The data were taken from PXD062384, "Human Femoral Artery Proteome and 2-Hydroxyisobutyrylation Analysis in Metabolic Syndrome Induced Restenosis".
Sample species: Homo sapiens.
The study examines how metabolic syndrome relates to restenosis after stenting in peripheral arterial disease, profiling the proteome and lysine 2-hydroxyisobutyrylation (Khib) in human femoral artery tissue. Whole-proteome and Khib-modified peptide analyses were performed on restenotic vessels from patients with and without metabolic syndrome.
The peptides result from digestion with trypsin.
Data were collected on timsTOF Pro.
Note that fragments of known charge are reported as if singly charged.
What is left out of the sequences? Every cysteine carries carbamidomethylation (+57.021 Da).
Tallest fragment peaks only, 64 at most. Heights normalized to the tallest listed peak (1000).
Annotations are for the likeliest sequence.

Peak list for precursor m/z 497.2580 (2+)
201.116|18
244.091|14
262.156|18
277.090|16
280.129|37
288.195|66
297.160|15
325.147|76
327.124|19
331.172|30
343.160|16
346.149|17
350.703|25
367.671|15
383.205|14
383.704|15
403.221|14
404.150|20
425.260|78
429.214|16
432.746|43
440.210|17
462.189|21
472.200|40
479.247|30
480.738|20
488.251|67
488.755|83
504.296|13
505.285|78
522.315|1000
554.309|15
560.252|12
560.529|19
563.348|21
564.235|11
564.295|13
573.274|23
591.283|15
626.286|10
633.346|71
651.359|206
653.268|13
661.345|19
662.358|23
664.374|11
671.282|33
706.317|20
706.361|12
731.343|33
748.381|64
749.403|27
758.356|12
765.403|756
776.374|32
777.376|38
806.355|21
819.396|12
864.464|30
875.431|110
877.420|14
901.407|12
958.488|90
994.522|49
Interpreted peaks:
- 244.091: internal NE
- 325.147: b3-H2O+
- 343.160: b3+
- 383.205: y6++
- 425.260: y3+
- 432.746: y7++
- 472.200: b4+
- 488.251: p-H2O++
- 488.755: p-NH3++
- 505.285: y4-NH3+
- 522.315: y4+
- 633.346: y5-H2O+
- 651.359: y5+
- 706.317: b6+
- 748.381: y6-NH3+
- 765.403: y6+
- 819.396: b7+
- 864.464: y7+
Possible identities:
#1 Q[Deamidated]VNEPHIR (prob. 0.99)
Molecular formula: C42H68N14O14
Monoisotopic mass: 992.5039 Da
Protein: Collagen alpha-1(VI) chain (COL6A1, P12109)
Protein positions: 977-984
Species: Homo sapiens
Stretches of unproven order: none